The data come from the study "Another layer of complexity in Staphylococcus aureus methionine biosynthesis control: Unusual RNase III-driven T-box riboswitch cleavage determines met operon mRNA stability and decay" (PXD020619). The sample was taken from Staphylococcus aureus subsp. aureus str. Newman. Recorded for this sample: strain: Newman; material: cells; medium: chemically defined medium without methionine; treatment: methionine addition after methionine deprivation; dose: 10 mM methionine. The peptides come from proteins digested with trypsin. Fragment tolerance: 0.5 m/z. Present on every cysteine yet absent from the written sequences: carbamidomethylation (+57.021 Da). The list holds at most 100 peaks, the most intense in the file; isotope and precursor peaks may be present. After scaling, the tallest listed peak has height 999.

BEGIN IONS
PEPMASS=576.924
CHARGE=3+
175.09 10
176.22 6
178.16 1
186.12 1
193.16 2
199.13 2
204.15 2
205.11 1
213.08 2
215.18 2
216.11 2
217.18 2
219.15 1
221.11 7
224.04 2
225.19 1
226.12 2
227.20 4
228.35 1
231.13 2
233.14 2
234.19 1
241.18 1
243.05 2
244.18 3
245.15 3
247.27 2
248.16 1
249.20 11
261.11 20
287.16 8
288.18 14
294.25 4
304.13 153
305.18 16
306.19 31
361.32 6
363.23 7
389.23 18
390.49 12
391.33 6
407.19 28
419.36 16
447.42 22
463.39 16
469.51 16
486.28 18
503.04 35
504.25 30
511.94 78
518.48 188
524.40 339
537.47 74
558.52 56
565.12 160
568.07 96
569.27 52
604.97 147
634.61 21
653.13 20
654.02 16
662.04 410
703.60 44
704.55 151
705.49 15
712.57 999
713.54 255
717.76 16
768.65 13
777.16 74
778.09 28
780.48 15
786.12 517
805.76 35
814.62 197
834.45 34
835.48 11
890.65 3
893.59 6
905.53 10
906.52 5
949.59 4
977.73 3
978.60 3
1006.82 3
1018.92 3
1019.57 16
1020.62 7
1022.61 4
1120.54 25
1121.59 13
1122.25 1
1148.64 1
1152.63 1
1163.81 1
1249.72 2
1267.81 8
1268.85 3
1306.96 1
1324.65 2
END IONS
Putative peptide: TGFTNADELSHHDER
How sure: 99%
Molecular formula: C71H105N23O28
Calculated mass: 1727.7499 Da
Matched intensity: 70%
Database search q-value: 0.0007
Organism: Staphylococcus aureus
Neutral mass: 1727.750 Da
Fragment ions: y2 = 304.13, b3 = 306.19, b4 = 407.19, y7++ = 447.42, y8++ = 511.94, y13-H2O+++ or b10++ = 518.48, y13+++ = 524.40, y10++ = 604.97, y11++ = 662.04, b13-H2O++ = 704.55, y12++ = 712.57, y13++ = 786.12, y14++ = 814.62, y9-NH3 = 1120.54, y9-NH3 isotope = 1121.59